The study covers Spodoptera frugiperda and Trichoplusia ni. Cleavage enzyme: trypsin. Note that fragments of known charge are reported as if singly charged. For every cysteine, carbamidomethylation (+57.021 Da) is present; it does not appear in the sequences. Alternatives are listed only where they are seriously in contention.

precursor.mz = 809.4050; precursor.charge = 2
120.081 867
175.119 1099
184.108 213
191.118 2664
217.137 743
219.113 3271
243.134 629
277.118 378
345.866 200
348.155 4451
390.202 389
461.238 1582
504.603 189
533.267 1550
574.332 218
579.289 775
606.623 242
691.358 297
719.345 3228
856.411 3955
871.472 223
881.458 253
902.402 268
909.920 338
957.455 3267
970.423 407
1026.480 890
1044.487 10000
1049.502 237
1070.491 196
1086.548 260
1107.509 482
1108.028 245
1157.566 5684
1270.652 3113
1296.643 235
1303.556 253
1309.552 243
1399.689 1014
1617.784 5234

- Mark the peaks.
  120.081 [immonium F] | 175.119 [y(1)] | 191.118 [a(2)] | 219.113 [b(2)] | 243.134 [internal EL] | 277.118 [internal FE] | 348.155 [b(3)] | 390.202 [internal FEL] | 461.238 [b(4)] | 533.267 [y(5)] | 579.289 [y(10)^2] | 719.345 [y(6)] | 856.411 [y(7)] | 881.458 [b(8)-H2O] | 957.455 [y(8)] | 1026.480 [y(9)-H2O] | 1044.487 [y(9)] | 1157.566 [y(10)] | 1270.652 [y(11)] | 1296.643 [b(12)-H2O] | 1399.689 [y(12)]

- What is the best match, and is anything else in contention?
  AFELLSTHWSAAER
Chance of being right: 99%

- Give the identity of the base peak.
  Assignment for m/z 1044.487: y(9), i.e. the last 9 residues (STHWSAAER), charge 1+.

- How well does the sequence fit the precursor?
  m/z (calc) = 809.4046; error = +0.5 ppm.

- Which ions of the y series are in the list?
  y1, y5, y6, y7, y8, y9, y10, y11 and y12.